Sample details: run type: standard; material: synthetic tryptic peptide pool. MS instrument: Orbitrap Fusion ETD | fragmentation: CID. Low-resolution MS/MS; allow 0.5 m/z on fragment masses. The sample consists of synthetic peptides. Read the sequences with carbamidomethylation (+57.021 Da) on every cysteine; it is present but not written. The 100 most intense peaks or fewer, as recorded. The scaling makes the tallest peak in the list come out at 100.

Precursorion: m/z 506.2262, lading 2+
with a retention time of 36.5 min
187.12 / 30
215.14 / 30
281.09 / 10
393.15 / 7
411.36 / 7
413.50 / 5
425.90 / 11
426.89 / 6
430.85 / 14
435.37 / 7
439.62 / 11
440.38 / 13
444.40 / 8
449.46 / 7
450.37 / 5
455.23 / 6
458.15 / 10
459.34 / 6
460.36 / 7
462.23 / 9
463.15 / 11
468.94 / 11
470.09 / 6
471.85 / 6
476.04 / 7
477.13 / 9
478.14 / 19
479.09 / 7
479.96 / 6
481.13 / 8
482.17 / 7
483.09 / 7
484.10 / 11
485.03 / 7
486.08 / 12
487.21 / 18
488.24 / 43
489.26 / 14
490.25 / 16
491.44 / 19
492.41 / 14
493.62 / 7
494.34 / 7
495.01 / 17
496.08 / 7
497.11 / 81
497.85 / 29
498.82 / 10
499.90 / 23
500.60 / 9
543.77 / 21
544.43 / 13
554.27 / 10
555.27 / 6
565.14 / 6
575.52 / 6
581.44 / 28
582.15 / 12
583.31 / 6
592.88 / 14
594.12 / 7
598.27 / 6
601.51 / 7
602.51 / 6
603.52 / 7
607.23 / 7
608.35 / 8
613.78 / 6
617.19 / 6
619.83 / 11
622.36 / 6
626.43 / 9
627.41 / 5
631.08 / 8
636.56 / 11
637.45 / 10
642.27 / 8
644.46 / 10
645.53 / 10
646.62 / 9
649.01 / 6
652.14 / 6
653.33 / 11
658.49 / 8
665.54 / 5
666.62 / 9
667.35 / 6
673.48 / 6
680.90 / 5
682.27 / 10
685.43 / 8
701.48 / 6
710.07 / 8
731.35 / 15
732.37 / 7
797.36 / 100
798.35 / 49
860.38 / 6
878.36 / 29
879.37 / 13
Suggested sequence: DVDKWSFD (99%)
Modifications: none
Theoretical neutral mass: 1010.4345 Da
Precursor mass error: +3.3 ppm
Share of listed intensity explained: 33%
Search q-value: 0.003
Neutral mass: 1010.438 Da
Peptide ends: one end was not made by the enzyme
Stretches of unproven order: D1-V2
Ions assigned: a2 at 187.12; b2 at 215.14; y2 at 281.09; b4 at 458.15; p-H2O²⁺ at 497.11; y4 at 554.27; b5 at 644.46; y5 at 682.27; b6 at 731.35; b6 isotope at 732.37; y6 at 797.36; y6 isotope at 798.35; b7-H2O at 860.38; b7 at 878.36; b7 isotope at 879.37